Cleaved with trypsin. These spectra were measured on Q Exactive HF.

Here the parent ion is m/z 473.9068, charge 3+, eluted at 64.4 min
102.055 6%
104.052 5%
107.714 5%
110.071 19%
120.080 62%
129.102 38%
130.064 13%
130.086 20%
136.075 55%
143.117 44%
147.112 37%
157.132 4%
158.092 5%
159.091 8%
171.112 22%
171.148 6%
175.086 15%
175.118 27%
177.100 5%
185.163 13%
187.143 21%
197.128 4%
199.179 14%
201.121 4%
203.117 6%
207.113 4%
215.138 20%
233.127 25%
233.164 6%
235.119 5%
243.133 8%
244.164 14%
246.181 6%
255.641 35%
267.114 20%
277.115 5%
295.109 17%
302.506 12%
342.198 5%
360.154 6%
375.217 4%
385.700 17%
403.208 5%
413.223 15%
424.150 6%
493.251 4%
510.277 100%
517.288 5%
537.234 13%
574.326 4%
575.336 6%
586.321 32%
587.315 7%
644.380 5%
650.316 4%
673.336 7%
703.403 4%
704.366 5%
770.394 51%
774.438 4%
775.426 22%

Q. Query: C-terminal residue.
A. Arginine (R)

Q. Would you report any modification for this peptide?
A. Yes, list oxidation on M1.

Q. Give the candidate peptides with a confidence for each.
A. M(ox)FELLPYPHTR
Match confidence: 99%
Other possibilities: nothing close

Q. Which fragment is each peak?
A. 510.277 y4, 120.080 F immonium, 136.075 Y immonium, 770.394 y6, 255.641 y4++, 586.321 b5-CH4SO, 175.118 y1, 215.138 int(EL-CO), 267.114 a2, 110.071 H immonium, 385.700 y6++, 295.109 b2, 413.223 y3, 537.234 b4, 243.133 int(EL), 673.336 y5, 424.150 b3, 360.154 b3-CH4SO, 102.055 E immonium, 158.092 y1-NH3, 104.052 M immonium, 277.115 int(FE), 235.119 int(PH), 207.113 y3++, 650.316 b5, 493.251 y4-NH3

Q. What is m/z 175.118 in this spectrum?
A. mz=175.118; ion=y1; description=the last residue (R), charge 1+

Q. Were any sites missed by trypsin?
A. None present.

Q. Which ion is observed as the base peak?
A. For m/z 510.277, the assignment is y4: the last 4 residues (PHTR), charge 1+.